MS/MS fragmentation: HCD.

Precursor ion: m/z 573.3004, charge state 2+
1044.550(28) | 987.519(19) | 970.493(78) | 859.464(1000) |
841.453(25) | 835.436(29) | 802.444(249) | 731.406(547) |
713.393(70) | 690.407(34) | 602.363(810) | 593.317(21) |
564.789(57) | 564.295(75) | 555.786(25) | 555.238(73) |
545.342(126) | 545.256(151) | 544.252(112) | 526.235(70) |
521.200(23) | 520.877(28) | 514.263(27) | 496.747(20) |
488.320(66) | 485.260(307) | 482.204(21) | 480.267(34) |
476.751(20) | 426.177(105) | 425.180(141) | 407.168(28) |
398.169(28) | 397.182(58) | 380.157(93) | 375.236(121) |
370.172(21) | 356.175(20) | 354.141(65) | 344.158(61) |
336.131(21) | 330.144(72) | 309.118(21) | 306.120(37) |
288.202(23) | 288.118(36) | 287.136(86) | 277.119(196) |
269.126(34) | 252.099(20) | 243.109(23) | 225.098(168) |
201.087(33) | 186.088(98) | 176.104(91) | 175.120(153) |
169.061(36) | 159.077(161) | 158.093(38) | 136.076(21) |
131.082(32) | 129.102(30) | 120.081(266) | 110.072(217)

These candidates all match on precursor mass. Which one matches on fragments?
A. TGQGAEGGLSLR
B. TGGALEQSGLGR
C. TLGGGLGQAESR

Option A. Matched b and y ions per candidate: 14 for A, 6 for B and 2 for C.

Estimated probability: 99%
Peaks accounted for: y9 859.46, y6 602.36, y7 731.41, y10-H2O^2+ 485.26, y8 802.44, b2 159.08, y1 175.12, y5 545.34, y3 375.24, int GQ 186.09, b3 287.14, y10-NH3 970.49, prec-H2O^2+ 564.30, y7-H2O 713.39, y4 488.32, b4 344.16, b5-H2O 397.18, prec-NH3^2+ 564.79, y1-NH3 158.09, b3-H2O 269.13, int AE 201.09, a2 131.08, b5-NH3 398.17, y11 1044.55, y11-NH3^2+ 514.26, y9-H2O 841.45, int GQG 243.11, y2 288.20, y10 987.52